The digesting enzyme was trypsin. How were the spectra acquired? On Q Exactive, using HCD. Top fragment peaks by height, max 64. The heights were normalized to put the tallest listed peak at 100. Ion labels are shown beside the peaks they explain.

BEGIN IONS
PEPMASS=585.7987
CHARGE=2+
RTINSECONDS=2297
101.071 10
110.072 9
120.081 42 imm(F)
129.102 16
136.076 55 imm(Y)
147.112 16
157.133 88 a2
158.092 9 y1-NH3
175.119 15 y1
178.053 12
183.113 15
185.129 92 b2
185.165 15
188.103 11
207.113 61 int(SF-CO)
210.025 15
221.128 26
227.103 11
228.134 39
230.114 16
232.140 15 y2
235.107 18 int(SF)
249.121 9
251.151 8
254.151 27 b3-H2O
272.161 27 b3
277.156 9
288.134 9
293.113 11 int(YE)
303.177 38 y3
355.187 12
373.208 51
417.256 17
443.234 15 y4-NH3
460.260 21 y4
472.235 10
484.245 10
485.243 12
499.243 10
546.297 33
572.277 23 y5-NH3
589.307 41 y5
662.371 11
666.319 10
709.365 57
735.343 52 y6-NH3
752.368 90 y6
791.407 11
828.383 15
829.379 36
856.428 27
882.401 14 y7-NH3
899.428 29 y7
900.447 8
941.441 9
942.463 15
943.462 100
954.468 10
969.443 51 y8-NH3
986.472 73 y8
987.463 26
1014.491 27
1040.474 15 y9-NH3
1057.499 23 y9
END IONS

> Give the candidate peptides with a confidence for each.
LASFYER[Deamidated]AGR, fairly high

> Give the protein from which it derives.
V-type proton ATPase catalytic subunit A (ATP6V1A, P38606), residues 382 to 391.

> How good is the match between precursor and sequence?
The theoretical m/z is 585.7987, which gives an error of -0.1 ppm.

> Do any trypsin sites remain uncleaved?
No missed cleavages.

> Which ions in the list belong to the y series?
y1, y2, y3, y4, y5, y6, y7, y8 and y9.